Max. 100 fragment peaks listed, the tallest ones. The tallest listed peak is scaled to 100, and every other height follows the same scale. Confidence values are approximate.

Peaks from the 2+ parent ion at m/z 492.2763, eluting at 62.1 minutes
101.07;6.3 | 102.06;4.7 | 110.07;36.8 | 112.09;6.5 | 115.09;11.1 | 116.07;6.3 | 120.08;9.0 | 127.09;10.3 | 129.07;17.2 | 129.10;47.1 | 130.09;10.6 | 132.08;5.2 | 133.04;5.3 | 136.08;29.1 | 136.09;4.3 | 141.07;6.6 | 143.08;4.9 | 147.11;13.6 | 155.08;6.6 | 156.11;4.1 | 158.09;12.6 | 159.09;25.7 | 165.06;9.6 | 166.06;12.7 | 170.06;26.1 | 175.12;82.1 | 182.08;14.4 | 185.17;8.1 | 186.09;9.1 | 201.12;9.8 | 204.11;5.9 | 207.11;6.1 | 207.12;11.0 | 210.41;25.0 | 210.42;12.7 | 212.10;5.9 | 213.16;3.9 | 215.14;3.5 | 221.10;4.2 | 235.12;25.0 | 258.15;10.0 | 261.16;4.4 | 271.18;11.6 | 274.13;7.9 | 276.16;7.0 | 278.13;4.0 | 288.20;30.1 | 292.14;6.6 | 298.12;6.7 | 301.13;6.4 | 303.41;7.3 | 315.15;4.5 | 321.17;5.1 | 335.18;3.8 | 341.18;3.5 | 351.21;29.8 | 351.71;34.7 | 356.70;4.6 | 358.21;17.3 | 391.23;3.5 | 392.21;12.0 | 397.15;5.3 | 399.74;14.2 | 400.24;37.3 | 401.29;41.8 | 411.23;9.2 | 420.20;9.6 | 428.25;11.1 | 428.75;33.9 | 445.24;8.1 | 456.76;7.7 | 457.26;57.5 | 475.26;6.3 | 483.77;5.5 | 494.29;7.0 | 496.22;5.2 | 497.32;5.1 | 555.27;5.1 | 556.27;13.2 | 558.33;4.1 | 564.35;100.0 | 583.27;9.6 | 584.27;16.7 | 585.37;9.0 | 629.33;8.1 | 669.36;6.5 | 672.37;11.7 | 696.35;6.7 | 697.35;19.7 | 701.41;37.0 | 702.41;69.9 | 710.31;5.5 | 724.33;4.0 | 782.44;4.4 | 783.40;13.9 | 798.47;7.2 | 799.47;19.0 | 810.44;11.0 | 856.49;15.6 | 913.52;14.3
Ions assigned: 175.12 y1 +R, 288.20 y2 +L, 401.29 y3 +I, 564.35 y4 +Y, 701.41 y5 +H, 351.21 y5 2+, 798.47 y6 +P, 399.74 y6 2+, 428.25 y7 2+ +G, 456.76 y8 2+ +G, 129.07 b2 +AG, 186.09 b3 +G, 420.20 b5 +PH, 583.27 b6 +Y, 696.35 b7 +I, 271.18 y2-NH3, 101.07 a2, 158.09 a3, 392.21 a5, 555.27 a6, 212.10 internal-GGP, 292.14 internal-GPH, 110.07 imm. H, 112.09 imm. R-NH3, 136.08 imm. Y
Candidate peptides:
* AGGPHYILR | confident, 99%
Mods: none; Precursor mass error: +3.2 ppm; Backbone bonds with an ion: 8 of 8; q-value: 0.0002; Source protein: Multifunctional fusion protein (P5CDh1, Q8T3P0); Residues: 542-550; Order not fixed by the main ion series: none

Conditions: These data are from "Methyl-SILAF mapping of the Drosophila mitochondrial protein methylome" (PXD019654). organism=Drosophila melanogaster. Protein cleavage by trypsin. The fragmentation method was HCD.